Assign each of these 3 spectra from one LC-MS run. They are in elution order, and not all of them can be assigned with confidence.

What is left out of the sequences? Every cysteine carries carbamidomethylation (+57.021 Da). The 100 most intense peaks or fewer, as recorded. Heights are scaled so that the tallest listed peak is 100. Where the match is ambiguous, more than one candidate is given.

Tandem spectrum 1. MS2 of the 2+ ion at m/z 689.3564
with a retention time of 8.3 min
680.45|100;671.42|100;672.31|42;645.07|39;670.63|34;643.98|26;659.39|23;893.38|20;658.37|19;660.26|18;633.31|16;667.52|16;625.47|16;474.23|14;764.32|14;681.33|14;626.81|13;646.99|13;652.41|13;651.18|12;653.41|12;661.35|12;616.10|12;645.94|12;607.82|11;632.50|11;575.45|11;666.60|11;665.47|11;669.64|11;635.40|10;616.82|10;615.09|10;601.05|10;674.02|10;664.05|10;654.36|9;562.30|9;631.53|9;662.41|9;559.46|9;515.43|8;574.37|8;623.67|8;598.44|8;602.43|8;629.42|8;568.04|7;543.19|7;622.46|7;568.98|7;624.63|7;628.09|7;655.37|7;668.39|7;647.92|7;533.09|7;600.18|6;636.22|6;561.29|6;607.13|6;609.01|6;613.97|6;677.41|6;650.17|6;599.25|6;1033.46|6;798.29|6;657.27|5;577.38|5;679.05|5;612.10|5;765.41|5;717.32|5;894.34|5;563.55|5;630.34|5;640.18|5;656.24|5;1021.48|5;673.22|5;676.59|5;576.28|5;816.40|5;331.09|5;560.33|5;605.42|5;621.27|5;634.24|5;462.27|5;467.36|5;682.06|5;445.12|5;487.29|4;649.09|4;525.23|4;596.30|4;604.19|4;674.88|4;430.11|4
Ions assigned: 562.30 [y5] | 633.31 [y6 +A] | 764.32 [y7 +M] | 893.38 [y8 +E] | 1021.48 [y9 +K] | 816.40 [b7] | 467.36 [b4-H2O] | 596.30 [b5-H2O] | 798.29 [b7-H2O] | 680.45 [precursor-H2O++] | 634.24 [y6 iso1] | 765.41 [y7 iso1] | 894.34 [y8 iso1]
Candidate sequences:
1. ELNKEMASEKAK - very strong, 99%
Mass error: +0.9 ppm
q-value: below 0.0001
Protein match: Ribosome-binding protein 1 (Rrbp1, Q99PL5)
Location: 928-939

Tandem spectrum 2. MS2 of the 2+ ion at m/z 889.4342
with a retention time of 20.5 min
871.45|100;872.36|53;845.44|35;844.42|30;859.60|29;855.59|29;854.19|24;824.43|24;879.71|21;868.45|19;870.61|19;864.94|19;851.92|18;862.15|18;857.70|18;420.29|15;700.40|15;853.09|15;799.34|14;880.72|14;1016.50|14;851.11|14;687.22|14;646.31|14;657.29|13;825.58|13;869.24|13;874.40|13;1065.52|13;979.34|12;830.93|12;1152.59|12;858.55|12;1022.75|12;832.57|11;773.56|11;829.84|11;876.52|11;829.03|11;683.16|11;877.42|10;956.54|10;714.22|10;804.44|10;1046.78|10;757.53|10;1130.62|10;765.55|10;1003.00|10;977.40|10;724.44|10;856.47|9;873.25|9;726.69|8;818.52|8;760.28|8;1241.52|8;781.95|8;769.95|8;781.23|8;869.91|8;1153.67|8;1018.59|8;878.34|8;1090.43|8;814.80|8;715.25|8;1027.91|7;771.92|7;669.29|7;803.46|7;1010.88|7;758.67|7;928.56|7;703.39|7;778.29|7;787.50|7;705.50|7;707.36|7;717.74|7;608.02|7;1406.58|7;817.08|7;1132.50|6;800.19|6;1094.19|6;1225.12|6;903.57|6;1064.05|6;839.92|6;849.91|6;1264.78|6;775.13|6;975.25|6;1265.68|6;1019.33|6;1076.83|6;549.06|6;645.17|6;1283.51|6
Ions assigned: 700.40 [y6] | 799.34 [y7 +V] | 928.56 [y8 +E] | 1065.52 [y9 +H] | 1152.59 [y10 +S] | 979.34 [b9] | 800.19 [y7 iso1] | 1153.67 [y10 iso1]
Candidate sequences:
1. SESGQHSHEVQGLLNR - strong, 90%
Mass error: +2.0 ppm
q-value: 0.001
Protein match: UL16 binding protein 1 (Ulbp1, Q8HWA3)
Location: 43-58

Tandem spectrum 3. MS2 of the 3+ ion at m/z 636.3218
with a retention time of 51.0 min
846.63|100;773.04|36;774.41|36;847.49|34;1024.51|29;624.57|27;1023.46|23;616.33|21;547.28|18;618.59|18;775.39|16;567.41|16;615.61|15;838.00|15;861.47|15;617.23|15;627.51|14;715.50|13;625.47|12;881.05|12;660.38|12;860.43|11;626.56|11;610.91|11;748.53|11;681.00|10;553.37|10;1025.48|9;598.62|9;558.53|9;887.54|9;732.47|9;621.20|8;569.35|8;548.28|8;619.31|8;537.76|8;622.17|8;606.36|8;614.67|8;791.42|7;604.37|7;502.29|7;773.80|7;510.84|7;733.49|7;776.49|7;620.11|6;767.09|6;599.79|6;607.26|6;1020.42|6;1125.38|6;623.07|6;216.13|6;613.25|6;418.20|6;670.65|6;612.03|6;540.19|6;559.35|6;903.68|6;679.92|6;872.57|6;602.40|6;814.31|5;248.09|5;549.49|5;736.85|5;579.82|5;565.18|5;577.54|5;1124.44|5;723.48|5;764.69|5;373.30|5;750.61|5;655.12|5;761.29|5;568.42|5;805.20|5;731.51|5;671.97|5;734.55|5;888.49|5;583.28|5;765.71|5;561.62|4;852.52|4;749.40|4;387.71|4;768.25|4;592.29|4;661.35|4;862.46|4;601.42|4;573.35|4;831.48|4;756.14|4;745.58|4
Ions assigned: 773.04 [b12++] | 881.05 [b14++ +TD] | 627.51 [b10-H2O++]
Candidate sequences:
1. IDQYQKKVMHSWTDK - very weak, 35%

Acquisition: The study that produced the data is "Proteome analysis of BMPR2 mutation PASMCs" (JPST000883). Sample organism: Mus musculus. Recorded for this sample: material: pulmonary artery smooth muscle cells; treatment: hypoxia. Peptides were produced with trypsin as the protease. These spectra were measured on Orbitrap Fusion ETD. Fragment masses are of low resolution, good to about 0.5 m/z.